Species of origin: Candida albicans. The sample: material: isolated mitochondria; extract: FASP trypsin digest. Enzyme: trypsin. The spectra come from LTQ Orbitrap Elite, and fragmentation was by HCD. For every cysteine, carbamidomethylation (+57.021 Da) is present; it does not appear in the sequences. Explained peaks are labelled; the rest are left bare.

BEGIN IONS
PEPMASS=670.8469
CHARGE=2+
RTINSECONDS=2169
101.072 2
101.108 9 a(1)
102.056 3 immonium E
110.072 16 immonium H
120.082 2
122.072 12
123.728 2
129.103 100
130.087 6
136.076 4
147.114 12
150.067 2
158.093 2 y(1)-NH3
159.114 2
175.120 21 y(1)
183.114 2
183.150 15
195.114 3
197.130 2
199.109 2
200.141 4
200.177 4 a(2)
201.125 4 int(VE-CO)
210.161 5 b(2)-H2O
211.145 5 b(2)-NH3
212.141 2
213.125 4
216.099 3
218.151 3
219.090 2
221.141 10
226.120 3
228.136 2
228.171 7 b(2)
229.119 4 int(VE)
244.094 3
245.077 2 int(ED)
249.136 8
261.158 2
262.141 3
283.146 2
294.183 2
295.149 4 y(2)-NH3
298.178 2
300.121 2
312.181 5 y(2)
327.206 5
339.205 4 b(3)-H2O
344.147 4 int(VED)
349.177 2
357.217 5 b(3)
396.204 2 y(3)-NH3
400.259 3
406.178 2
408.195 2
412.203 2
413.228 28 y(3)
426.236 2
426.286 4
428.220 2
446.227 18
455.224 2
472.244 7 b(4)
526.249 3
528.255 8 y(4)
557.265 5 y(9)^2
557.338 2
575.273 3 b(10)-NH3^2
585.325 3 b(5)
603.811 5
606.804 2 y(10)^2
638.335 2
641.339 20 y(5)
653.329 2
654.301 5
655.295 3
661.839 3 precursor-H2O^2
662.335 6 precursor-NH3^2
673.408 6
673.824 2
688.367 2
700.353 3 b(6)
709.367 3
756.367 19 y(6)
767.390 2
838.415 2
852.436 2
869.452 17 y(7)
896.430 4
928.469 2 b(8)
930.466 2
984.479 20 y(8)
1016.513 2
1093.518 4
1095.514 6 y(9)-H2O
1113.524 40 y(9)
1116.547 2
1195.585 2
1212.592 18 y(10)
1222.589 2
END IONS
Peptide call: KVEDIDIDTHR, 99%
Modified residues: none; Chemical formula: C56H93N17O21; Mass error: +4.5 ppm; Intensity explained: 49%; Backbone bonds with an ion: 10 of 10